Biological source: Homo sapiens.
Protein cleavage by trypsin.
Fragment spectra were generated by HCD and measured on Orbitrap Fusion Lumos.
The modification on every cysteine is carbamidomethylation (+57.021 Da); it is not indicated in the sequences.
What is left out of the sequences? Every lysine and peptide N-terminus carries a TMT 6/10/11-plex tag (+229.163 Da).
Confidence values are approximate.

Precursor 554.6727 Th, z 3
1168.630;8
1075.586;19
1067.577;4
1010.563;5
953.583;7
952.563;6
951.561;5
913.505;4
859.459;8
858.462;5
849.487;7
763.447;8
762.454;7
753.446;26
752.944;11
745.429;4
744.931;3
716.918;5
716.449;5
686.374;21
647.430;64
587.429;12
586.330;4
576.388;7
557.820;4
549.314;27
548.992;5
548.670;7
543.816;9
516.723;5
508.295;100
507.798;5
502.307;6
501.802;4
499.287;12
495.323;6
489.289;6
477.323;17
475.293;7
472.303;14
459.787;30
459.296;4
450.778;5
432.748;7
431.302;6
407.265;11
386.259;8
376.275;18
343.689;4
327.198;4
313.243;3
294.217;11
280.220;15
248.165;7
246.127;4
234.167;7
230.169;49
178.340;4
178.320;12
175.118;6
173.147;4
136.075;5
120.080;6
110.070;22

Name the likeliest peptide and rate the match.
KPESN(+0.98)AVTK - very high, 99%

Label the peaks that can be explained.
376.275 y1, 477.323 y2, 576.388 y3, 647.430 y4, 762.454 y5, 849.487 y6, 1075.586 y8, 587.429 b1, 294.217 b1^2, 407.265 b3^2, 450.778 b4^2, 508.295 b5^2, 543.816 b6^2, 745.429 y5-NH3, 499.287 b5-H2O^2, 548.670 precursor-H2O^3, 548.992 precursor-NH3^3, 230.169 whole tag

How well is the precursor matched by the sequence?
Theory gives m/z 554.6729; the error is then -0.3 ppm.